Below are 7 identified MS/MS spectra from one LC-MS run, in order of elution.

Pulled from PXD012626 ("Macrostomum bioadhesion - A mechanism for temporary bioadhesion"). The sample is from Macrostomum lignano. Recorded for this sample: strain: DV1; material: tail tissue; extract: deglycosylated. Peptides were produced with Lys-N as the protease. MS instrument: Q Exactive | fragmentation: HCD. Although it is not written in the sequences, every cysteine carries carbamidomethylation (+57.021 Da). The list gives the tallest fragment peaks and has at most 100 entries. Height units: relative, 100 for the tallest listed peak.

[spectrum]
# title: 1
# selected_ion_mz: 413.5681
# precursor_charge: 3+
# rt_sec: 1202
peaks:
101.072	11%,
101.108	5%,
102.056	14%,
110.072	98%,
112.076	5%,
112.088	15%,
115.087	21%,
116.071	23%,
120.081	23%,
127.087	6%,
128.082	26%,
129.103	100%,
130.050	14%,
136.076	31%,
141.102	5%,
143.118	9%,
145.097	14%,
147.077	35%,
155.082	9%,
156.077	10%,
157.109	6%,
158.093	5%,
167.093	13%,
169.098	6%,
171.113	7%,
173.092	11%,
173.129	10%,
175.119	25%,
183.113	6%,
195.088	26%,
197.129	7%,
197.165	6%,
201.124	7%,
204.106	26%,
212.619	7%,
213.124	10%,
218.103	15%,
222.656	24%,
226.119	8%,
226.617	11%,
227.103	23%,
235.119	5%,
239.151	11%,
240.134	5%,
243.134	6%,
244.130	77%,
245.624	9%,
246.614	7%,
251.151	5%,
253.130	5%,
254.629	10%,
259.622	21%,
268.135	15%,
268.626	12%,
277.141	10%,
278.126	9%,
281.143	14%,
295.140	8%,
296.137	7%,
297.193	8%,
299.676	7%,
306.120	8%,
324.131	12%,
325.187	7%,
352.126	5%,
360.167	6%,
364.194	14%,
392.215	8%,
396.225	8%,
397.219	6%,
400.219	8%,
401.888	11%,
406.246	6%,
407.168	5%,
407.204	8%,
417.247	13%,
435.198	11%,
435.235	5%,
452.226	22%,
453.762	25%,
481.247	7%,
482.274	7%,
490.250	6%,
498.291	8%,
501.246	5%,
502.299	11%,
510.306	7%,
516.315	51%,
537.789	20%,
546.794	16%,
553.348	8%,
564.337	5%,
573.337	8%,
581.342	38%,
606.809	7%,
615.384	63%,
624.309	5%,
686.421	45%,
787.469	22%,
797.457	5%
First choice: KEGHTAVVREL
How sure: almost certain, 99%
Modified residues: none | Formula: C53H91N17O17 | Error: +3.7 ppm | Measured neutral mass: 1237.682 Da | Order taken from the database: K1-H4, R9-L11
Peak identities: 110.072: imm H | 615.384: y5 | 516.315: y4 | 686.421: y6 | 453.762: y8-H2O²⁺ | 787.469: y7 | 452.226: b4 | 546.794: y10-H2O²⁺ | 268.135: b5-H2O²⁺ | 112.088: imm R-NH3 | 218.103: b4-NH3²⁺ | 102.056: imm E | 417.247: y3 | 268.626: b5-NH3²⁺ | 324.131: internal EGH | 435.198: b4-NH3 | 226.617: b4²⁺ | 277.141: b5²⁺ | 278.126: internal GHT-H2O | 400.219: y3-NH3 | 306.120: internal EGH-H2O | 482.274: y9-H2O²⁺ | 296.137: internal GHT | 243.134: y2-H2O | 101.108: a1 | 240.134: b2-H2O | 624.309: b6

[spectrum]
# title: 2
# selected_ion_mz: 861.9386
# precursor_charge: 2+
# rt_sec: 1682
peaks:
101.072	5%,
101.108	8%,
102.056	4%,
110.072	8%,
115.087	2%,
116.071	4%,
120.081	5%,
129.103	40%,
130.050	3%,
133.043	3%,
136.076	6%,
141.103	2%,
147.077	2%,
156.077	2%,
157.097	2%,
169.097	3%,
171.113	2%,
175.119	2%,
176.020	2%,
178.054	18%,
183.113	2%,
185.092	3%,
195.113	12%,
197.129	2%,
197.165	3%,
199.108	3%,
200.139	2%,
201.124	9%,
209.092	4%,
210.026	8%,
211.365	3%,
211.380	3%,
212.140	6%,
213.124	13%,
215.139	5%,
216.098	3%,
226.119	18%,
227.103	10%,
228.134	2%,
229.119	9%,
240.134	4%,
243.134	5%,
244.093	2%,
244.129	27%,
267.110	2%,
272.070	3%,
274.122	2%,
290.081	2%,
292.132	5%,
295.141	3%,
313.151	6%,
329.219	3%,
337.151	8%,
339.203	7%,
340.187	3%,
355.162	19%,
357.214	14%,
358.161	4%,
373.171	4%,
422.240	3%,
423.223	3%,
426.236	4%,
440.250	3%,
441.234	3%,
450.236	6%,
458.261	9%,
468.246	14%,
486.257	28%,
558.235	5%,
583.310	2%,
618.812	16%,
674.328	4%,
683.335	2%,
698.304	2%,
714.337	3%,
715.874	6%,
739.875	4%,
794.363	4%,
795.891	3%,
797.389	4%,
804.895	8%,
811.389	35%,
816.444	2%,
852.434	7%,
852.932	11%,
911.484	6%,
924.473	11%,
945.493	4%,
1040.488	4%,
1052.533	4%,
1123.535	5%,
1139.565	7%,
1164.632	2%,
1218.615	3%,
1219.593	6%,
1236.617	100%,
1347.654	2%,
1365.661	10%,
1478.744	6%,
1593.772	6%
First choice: KDLEPSQLPRHECL selected as M+1
How sure: almost certain, 99%
Modified residues: only the fixed ones | Formula: C73H120N22O24S | Measured neutral mass: 1721.863 Da (M+1 peak) | Order taken from the database: H11-E12
Peak identities: 1236.617: y10 | 811.389: y6 | 486.257: b4 | 244.129: b2 | 226.119: b2-H2O | 618.812: y10²⁺ | 357.214: b3 | 468.246: b4-H2O | 852.932: parent-NH3²⁺ | 924.473: y7 | 227.103: b2-NH3 | 1365.661: y11 | 201.124: internal DL-CO | 229.119: internal DL | 458.261: a4 | 110.072: imm H | 101.108: a1 | 1139.565: y9 | 852.434: parent-H2O²⁺ | 339.203: b3-H2O | 313.151: internal PSQ | 911.484: b8 | 1478.744: y12 | 715.874: b12²⁺ | 1593.772: y13 | 1219.593: y10-NH3 | 558.235: y4 | 243.134: internal LE | 292.132: y2 | 101.072: imm Q | 215.139: internal LE-CO | 1052.533: y8 | 674.328: y11-H2O²⁺ | 739.875: y12²⁺ | 794.363: y6-NH3 | 426.236: internal PSQL | 358.161: internal DLE | 102.056: imm E | 797.389: y13²⁺ | 216.098: internal SQ | 795.891: b13²⁺ | 1218.615: y10-H2O | 340.187: b3-NH3 | 133.043: imm C(cam) | 714.337: y5 | 295.141: internal PSQ-H2O | 329.219: a3 | 272.070: internal EC-H2O | 185.092: internal PS | 267.110: internal HE | 1347.654: y11-H2O | 157.097: internal PS-CO | 683.335: y11²⁺ | 290.081: internal EC | 1164.632: b10 | 583.310: b5 | 274.122: y2-H2O

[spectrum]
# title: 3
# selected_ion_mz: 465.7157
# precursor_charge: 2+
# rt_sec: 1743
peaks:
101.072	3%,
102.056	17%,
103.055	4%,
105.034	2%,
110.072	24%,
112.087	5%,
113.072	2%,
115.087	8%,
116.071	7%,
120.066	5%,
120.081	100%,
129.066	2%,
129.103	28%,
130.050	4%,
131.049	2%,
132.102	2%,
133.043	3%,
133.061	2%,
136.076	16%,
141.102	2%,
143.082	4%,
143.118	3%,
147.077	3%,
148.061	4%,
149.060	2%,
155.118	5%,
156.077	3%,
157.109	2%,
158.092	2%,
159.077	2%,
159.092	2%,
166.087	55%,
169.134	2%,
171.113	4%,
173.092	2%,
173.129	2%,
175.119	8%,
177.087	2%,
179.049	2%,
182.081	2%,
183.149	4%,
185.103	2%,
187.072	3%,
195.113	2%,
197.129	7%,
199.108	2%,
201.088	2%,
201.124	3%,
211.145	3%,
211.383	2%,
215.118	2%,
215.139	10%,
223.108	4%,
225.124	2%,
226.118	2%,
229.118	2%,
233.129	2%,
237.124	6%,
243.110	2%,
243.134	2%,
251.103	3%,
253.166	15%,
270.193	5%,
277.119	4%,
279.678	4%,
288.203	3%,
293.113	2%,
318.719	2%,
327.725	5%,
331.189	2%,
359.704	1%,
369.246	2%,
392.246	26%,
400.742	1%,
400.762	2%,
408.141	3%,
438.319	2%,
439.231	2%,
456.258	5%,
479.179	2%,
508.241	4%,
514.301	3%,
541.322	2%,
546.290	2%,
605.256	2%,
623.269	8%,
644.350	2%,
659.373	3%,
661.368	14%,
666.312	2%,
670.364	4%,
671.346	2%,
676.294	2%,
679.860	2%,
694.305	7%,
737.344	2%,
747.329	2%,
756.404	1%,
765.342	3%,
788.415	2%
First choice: KSYEDAAF
How sure: almost certain, 98%
Modified residues: none | Formula: C42H59N9O15 | Error: +4.1 ppm | Measured neutral mass: 929.417 Da | Order taken from the database: K1-E4
Peak identities: 120.081: imm F | 166.087: y1 | 102.056: imm E | 136.076: imm Y | 623.269: b5 | 694.305: b6 | 237.124: y2 | 508.241: b4 | 408.141: internal YED | 765.342: b7 | 676.294: b6-H2O | 605.256: b5-H2O | 199.108: b2-NH3 | 479.179: internal YEDA | 666.312: a6 | 747.329: b7-H2O | 737.344: a7

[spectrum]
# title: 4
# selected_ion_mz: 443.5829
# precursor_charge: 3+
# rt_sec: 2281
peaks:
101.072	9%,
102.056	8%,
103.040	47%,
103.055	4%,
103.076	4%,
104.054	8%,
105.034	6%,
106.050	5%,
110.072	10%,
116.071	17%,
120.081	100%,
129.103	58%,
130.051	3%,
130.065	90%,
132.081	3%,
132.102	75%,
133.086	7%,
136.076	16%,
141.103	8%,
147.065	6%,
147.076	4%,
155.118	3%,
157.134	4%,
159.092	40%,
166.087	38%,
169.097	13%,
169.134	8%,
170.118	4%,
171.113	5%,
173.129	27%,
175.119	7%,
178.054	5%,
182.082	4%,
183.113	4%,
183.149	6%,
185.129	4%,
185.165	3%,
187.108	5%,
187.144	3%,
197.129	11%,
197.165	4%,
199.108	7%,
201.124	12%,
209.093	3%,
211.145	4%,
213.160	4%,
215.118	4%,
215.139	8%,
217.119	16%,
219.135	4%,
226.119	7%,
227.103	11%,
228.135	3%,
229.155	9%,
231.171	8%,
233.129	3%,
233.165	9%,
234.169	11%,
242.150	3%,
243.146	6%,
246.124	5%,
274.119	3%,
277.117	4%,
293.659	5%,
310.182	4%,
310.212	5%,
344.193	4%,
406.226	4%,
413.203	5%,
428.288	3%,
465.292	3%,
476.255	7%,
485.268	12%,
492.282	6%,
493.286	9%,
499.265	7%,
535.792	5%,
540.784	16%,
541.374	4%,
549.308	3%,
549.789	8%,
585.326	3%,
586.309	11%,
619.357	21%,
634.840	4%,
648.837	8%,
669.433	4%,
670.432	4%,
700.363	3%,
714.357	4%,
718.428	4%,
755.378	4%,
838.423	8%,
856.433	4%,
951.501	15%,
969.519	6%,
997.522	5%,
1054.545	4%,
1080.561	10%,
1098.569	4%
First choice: KNPREVSWTVL
How sure: almost certain, 99%
Modified residues: none | Formula: C60H97N17O17 | Error: +1.5 ppm | Measured neutral mass: 1327.727 Da | Order taken from the database: K1-N2, P3-S7
Peak identities: 132.102: y1 | 159.092: imm W | 540.784: b9-H2O²⁺ | 1080.561: b9-H2O | 102.056: imm E | 231.171: y2 | 549.789: b9²⁺ | 499.265: b8²⁺ | 226.119: b2-NH3 | 243.146: b2 | 997.522: b8 | 213.160: y2-H2O | 406.226: b7²⁺ | 1098.569: b9

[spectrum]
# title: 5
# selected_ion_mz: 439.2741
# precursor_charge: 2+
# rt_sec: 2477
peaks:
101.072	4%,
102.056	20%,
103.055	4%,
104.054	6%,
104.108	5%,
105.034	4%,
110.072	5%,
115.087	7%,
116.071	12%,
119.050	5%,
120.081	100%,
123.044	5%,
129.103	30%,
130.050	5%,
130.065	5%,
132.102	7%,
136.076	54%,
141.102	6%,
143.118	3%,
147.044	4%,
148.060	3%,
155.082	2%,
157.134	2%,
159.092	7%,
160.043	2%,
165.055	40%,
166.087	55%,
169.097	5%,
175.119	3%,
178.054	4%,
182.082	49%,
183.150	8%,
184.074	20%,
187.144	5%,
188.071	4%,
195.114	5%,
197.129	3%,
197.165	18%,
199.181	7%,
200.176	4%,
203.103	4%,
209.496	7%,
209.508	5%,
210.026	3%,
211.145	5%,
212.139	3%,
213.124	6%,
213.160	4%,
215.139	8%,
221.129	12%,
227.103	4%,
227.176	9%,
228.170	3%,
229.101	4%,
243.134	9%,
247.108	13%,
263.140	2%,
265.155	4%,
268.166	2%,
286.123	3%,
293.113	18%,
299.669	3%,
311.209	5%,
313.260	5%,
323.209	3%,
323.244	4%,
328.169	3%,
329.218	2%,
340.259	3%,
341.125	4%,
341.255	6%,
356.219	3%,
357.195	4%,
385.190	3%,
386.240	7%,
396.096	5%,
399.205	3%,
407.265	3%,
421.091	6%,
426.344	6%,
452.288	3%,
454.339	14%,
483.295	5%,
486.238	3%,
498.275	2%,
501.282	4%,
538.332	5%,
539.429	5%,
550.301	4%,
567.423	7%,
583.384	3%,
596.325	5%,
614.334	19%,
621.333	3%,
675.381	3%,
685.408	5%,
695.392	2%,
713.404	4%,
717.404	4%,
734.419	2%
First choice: KVLILEY
How sure: almost certain, 99%
Modified residues: none | Formula: C43H72N8O11 | Error: +1.8 ppm | Source protein: Uncharacterized protein (BOX15_Mlig031165g1, A0A267DNS2) | Protein positions: 97-103 | Measured neutral mass: 876.534 Da | Order taken from the database: K1-V2
Peak identities: 136.076: imm Y | 182.082: y1 | 102.056: imm E | 293.113: y2-H2O | 454.339: b4 | 567.423: b5 | 341.255: b3 | 426.344: a4 | 539.429: a5 | 313.260: a3 | 211.145: b2-NH3 | 200.176: a2 | 323.244: b3-H2O | 340.259: internal LIL | 228.170: b2 | 356.219: internal ILE

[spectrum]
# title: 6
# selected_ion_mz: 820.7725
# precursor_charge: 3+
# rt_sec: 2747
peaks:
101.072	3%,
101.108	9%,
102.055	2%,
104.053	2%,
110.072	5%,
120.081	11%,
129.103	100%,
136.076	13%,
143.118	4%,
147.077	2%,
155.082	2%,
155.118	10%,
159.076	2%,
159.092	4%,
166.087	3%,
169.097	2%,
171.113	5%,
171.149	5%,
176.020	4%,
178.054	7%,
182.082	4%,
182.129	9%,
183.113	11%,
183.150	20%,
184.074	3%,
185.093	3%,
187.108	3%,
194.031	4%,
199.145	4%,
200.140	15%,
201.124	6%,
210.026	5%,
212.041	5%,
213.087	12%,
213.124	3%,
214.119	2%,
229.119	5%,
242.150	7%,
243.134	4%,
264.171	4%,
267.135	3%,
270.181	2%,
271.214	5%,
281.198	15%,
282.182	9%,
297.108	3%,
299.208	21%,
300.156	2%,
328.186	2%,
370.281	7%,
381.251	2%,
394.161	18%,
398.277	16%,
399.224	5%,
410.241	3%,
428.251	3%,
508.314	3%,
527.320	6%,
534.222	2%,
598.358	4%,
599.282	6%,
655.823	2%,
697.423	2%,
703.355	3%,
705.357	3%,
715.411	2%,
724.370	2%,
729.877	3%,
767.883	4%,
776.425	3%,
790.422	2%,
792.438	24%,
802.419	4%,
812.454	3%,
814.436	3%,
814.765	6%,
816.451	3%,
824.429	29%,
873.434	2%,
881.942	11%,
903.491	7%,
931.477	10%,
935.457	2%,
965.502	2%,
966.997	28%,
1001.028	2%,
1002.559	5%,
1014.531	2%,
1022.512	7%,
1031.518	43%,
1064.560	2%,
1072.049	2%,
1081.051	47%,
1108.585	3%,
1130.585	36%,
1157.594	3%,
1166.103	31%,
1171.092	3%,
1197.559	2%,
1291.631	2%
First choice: KAVVEAVDLSRCEVSTLQRALD selected as M+1
How sure: almost certain, 99%
Modified residues: only the fixed ones | Formula: C103H179N31O36S | Measured neutral mass: 2459.296 Da (M+1 peak) | Order taken from the database: C12-E13, L17-D22
Peak identities: 1081.051: y19²⁺ | 1031.518: y18²⁺ | 1130.585: y20²⁺ | 1166.103: y21²⁺ | 824.429: y14²⁺ | 966.997: y17²⁺ | 299.208: b3 | 398.277: b4 | 200.140: b2 | 281.198: b3-H2O | 881.942: y15²⁺ | 183.113: b2-NH3 | 931.477: y16²⁺ | 282.182: b3-NH3 | 101.108: a1 | 182.129: b2-H2O | 370.281: a4 | 1022.512: y18-H2O²⁺ | 903.491: y8 | 242.150: internal LQ | 814.765: parent-NH3³⁺ | 527.320: b5 | 201.124: internal LS | 229.119: y2-H2O | 1002.559: y9 | 171.113: internal AV | 271.214: a3 | 171.149: internal VV-CO | 399.224: internal AVVE | 598.358: b6 | 143.118: internal AV-CO | 199.145: internal VV | 767.883: y13²⁺ | 812.454: b8 | 814.436: parent-H2O³⁺ | 101.072: imm Q | 1157.594: y21-NH3²⁺ | 816.451: y7 | 187.108: internal VS | 873.434: y15-NH3²⁺ | 1072.049: y19-H2O²⁺ | 381.251: b4-NH3 | 300.156: y3-H2O | 102.055: imm E | 328.186: internal VVE | 1291.631: y11 | 715.411: y6 | 270.181: internal AVV | 697.423: b7 | 724.370: y12²⁺ | 169.097: internal VS-H2O

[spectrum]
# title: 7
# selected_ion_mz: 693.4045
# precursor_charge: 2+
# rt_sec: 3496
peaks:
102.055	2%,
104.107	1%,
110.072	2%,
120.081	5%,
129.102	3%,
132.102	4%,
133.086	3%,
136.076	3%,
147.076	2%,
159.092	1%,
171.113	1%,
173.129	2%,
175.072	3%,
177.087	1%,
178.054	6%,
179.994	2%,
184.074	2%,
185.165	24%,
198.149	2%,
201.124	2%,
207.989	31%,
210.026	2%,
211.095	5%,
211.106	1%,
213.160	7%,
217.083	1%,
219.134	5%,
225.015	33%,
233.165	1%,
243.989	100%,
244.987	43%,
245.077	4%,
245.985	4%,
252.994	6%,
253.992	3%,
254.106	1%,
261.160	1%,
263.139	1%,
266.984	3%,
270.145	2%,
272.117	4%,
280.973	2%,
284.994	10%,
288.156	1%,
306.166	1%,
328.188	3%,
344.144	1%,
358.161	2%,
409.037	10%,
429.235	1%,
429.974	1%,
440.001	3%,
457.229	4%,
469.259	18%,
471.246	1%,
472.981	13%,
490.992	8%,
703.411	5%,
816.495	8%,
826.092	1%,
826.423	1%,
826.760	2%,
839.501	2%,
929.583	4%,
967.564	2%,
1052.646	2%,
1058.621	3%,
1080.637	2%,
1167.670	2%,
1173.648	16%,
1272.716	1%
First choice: LVDEILRAGLSSL
How sure: almost certain, 99%
Modified residues: none | Formula: C61H108N16O20 | Error: +1.3 ppm | Measured neutral mass: 1384.794 Da | Order taken from the database: A8-G9
Peak identities: 185.165: a2 | 1173.648: y11 | 816.495: y8 | 213.160: b2 | 219.134: y2 | 703.411: y7 | 457.229: b4 | 132.102: y1 | 929.583: y9 | 1058.621: y10 | 328.188: b3 | 839.501: b7 | 967.564: b9 | 1052.646: a10 | 358.161: internal DEI | 1080.637: b10 | 201.124: y2-H2O | 1167.670: b11 | 102.055: imm E | 306.166: y3 | 1272.716: y12 | 288.156: y3-H2O | 471.246: internal DEIL | 344.144: internal VDE | 429.235: a4